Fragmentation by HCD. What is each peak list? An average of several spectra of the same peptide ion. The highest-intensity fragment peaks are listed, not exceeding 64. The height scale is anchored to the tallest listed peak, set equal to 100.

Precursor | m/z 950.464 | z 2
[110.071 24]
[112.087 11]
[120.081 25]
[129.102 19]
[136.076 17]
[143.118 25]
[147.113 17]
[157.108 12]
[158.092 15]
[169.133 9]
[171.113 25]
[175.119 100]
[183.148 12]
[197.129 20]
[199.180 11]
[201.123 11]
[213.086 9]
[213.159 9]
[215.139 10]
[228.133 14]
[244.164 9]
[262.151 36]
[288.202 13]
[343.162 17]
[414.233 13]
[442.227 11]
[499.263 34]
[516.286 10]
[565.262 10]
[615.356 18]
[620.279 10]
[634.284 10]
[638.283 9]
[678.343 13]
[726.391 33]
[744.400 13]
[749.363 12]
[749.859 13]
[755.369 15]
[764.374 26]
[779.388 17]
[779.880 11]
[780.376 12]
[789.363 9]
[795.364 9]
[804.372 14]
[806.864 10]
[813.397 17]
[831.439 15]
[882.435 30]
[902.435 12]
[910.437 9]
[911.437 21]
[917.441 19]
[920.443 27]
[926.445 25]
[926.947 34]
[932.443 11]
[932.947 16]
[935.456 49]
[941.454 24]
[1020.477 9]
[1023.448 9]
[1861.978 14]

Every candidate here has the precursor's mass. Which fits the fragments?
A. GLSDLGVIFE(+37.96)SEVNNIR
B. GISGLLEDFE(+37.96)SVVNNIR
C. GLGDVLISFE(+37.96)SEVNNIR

C; GLGDVLISFE(+37.96)SEVNNIR.

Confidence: very strong
Fragment ions:
112.087	imm. R-17
120.081	imm. F
143.118	a2
157.108	y1-18
158.092	y1-17
171.113	b2
175.119	y1
228.133	b3
288.202	y2
343.162	b4
414.233	a5
442.227	b5
499.263	y4-17
516.286	y4
615.356	y5
726.391	y6-18
744.400	y6
779.388	y13^2
779.880	y13^2 iso1
780.376	y13^2 iso2
831.439	y7
941.454	prec-18^2